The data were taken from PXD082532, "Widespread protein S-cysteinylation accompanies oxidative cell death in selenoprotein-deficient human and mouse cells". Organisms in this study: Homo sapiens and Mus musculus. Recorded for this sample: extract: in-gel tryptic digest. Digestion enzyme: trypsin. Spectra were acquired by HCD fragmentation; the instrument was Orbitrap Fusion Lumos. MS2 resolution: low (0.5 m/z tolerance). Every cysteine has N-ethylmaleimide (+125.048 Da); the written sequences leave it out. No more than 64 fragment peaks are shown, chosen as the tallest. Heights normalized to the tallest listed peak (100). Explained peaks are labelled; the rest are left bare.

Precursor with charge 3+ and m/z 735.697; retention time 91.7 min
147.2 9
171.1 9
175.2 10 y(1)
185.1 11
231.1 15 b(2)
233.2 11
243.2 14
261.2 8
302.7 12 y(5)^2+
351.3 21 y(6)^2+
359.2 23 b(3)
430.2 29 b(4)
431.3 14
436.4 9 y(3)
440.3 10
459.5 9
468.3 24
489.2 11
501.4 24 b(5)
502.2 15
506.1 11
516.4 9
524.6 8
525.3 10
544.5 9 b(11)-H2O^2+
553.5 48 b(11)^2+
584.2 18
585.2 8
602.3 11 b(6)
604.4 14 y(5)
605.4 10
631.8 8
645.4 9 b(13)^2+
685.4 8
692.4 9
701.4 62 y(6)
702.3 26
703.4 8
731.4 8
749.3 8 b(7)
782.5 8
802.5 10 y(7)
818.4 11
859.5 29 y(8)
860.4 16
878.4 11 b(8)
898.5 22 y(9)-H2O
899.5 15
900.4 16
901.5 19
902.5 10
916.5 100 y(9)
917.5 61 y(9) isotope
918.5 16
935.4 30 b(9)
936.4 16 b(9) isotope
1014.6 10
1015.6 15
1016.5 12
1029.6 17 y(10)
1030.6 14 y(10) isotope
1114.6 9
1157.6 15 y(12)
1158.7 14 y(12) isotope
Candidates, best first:
* (+26)-FGQAATM(ox)EGIGAIGGTPPAFNR - fair